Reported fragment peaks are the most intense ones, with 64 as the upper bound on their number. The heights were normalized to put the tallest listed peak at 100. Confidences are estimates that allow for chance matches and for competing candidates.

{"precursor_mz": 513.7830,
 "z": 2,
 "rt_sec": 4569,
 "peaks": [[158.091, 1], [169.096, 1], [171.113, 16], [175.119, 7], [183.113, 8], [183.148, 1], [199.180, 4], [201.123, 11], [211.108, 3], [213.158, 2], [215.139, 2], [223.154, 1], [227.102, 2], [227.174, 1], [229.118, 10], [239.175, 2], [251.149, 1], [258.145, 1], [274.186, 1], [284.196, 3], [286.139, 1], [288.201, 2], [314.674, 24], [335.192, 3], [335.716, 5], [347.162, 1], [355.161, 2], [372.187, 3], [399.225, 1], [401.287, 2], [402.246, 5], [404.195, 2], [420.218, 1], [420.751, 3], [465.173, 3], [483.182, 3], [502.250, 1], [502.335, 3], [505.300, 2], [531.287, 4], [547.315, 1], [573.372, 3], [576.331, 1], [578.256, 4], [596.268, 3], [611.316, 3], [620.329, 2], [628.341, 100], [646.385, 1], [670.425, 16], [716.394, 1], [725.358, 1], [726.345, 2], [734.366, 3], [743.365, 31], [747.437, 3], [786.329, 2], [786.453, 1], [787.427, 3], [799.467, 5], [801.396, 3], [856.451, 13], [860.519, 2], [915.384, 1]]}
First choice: GLIDPEQVR
Match confidence: secure, 99%
Formula: C44H75N13O15
Labelled peaks: 175.119 = y1 | 274.186 = y2 | 402.246 = y3 | 531.287 = y4 | 628.341 = y5 | 314.674 = y5 2+ | 743.365 = y6 | 372.187 = y6 2+ | 856.451 = y7 | 171.113 = b2 | 284.196 = b3 | 399.225 = b4 | 158.091 = y1-NH3 | 611.316 = y5-NH3 | 725.358 = y6-H2O | 726.345 = y6-NH3 | 420.218 = y7-NH3 2+ | 199.180 = LI-CO internal | 201.123 = ID-CO internal | 227.102 = PE internal | 227.174 = LI internal | 229.118 = ID internal | 355.161 = PEQ internal

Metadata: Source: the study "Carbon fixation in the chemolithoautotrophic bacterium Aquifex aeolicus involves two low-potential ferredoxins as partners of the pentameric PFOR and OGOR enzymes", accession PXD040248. The sample is from Aquifex aeolicus. Sample conditions: strain: VF5; material: cells; medium: SME mineral medium with thiosulfate under H2/CO2; time: late exponential phase; extract: total protein extract (5% SDS), S-Trap digestion. Proteolysis was carried out with trypsin. MS/MS on Q Exactive, fragmentation by HCD.